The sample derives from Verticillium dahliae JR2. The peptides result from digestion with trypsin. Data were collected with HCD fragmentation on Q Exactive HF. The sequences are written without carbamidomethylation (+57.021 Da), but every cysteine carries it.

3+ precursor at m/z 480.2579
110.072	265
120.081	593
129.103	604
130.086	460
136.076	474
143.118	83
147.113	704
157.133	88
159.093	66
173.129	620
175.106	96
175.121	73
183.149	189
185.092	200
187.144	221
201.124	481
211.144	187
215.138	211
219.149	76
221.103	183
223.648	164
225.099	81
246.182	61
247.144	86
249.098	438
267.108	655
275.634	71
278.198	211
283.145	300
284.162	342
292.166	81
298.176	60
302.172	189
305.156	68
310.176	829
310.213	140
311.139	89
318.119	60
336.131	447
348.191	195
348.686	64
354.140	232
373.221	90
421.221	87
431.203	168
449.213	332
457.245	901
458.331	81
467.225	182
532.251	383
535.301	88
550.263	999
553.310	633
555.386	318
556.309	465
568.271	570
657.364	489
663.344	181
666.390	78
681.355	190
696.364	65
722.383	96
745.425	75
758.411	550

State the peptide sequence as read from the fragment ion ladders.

Charge 3+ and m/z 480.2579 put the neutral mass of the precursor at 1437.752 Da.

Start at 19.018 (water plus a proton) and follow the y series from the C-terminus:
y1 147.113: +128.095 = K
y2 310.176: +163.063 = Y
y3 457.245: +147.069 = F
y4 556.309: +99.064 = V
y5 657.364: +101.055 = T
y6 758.411: +101.047 = T
Whole peptide (MH+) minus the last y ion: 680.35 = an open gap

b-ion ladder, read starting at the N-terminus, from a single proton (1.007):
b2 267.108: +266.101 = a gap that could be E + H
b3 354.140: +87.032 = S
b4 467.225: +113.085 = L/I
b5 568.271: +101.046 = T
b6 681.355: +113.084 = L/I

Result: {266.101}SLTLTTVFYK, incomplete where a mass is shown. L stands for leucine or isoleucine, which have the same mass.

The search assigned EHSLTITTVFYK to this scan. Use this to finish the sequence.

EH accounts for the 266.101 gap (calc. 266.102).
The peptide's calculated mass is 1437.750 Da.

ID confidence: confident, 99%
Explained peaks:
imm. H	110.072
imm. F	120.081
y1-H2O	129.103
y1-NH3	130.086
imm. Y	136.076
y1	147.113
int. SL-CO	173.129
int. LT-CO	187.144
int. SL	201.124
int. LT	215.138
int. VF-CO	219.149
int. HS	225.099
int. VF	247.144
b2-H2O	249.098
b2	267.108
b5-H2O^2	275.634
int. FY-CO	283.145
int. SLT-H2O	284.162
y2-H2O	292.166
int. SLT	302.172
y2	310.176
int. FY	311.139
b3-H2O	336.131
int. TVF	348.191
b3	354.140
b4-H2O	449.213
y3	457.245
b4	467.225
b5-H2O	550.263
y4	556.309
b5	568.271
y5	657.364
b6-H2O	663.344
b6	681.355
y6	758.411